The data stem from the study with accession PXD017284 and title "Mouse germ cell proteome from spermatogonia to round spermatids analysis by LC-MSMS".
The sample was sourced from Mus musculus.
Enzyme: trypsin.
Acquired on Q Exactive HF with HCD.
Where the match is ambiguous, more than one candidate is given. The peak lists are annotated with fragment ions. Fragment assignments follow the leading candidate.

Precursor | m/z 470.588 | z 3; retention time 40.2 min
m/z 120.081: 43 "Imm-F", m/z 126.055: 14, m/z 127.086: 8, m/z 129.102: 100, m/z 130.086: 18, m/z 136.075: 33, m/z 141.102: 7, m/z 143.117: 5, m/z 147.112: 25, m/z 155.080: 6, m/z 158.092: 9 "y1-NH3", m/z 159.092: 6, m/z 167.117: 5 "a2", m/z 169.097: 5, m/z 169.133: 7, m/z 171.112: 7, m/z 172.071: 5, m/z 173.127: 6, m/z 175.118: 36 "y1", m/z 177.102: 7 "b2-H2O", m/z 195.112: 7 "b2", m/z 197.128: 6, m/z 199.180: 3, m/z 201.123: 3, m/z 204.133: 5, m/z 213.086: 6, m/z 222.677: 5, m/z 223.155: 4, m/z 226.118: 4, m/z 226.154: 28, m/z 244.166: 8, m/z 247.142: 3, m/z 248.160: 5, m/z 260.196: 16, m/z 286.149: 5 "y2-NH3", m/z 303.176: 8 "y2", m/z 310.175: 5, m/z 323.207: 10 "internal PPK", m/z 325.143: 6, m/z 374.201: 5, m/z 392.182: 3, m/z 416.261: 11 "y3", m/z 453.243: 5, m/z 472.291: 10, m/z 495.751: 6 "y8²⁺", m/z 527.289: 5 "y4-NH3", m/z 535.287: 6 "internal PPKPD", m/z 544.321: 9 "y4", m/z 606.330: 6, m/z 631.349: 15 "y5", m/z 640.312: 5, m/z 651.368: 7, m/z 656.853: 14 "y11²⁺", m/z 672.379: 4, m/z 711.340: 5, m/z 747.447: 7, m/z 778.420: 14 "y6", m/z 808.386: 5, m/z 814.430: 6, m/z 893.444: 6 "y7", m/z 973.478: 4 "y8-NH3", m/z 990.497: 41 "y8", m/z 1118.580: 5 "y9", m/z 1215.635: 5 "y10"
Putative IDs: {"PPPKPDFSQLQR": "almost certain, 99%"}
Mods: none; Molecular formula: C64H100N18O18; Matched intensity: 39%; Cleavages seen: 11 of 11; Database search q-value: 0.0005; From protein: Histone chaperone ASF1B (Asf1b, Q9DAP7); Protein's organism: Mus musculus; Neutral mass: 1408.742 Da